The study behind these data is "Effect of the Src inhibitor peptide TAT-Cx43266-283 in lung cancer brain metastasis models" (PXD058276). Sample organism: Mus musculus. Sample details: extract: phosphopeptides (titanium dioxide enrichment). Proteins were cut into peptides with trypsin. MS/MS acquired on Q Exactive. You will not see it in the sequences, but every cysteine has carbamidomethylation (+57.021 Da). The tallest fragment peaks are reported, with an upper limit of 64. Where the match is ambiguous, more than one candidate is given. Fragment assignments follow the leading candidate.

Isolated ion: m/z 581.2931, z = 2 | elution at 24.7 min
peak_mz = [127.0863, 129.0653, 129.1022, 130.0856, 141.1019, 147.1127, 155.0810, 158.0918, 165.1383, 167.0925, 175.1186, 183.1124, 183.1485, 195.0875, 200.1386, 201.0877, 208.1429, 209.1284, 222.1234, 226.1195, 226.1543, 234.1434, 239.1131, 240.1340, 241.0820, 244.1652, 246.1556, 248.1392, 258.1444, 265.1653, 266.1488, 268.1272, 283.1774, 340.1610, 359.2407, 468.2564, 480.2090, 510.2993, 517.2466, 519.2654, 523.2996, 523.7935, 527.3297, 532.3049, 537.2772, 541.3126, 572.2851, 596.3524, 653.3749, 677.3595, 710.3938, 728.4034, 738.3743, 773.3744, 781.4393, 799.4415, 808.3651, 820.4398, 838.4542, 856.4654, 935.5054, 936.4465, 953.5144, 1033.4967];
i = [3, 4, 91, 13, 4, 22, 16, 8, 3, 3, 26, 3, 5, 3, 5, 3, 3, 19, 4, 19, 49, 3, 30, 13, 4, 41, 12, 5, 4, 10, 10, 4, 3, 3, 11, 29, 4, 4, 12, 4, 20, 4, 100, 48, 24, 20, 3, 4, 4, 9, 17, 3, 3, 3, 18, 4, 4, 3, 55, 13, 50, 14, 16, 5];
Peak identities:
- internal PG-CO, 127.0863
- internal GA, 129.0653
- internal PG, 155.0810
- y1-NH3, 158.0918
- y1, 175.1186
- b2-H2O, 208.1429
- b2-NH3, 209.1284
- b6-NH3(2+), 226.1195
- b2, 226.1543
- y2, 246.1556
- b3-H2O, 265.1653
- b3-NH3, 266.1488
- b3, 283.1774
- internal PGAGG, 340.1610
- y3, 359.2407
- b6, 468.2564
- y5-NH3, 510.2993
- y11(2+), 517.2466
- y5, 527.3297
- parent-H3PO4(2+), 532.3049
- b7-H3PO4, 537.2772
- parent-H2O(2+), 572.2851
- y6-H3PO4, 596.3524
- y7-H3PO4, 653.3749
- y8-H3PO4, 710.3938
- y9-H3PO4, 781.4393
- y8, 808.3651
- y10-H3PO4, 838.4542
- y11-H3PO4, 935.5054
- y11, 1033.4967
Peptide: KPGAGGS(ph)PALAR, probability 0.99
PTMs: phosphorylation on S7
Elemental formula: C46H81N16O17P
Calculated monoisotopic mass: 1160.5703 Da
Intensity explained: 60%
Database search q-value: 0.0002
Source protein: MAP7 domain-containing protein 1 (Map7d1, A2AJI0)
Position in protein: 395-406
Neutral mass: 1160.572 Da
Order taken from the database: P8-A9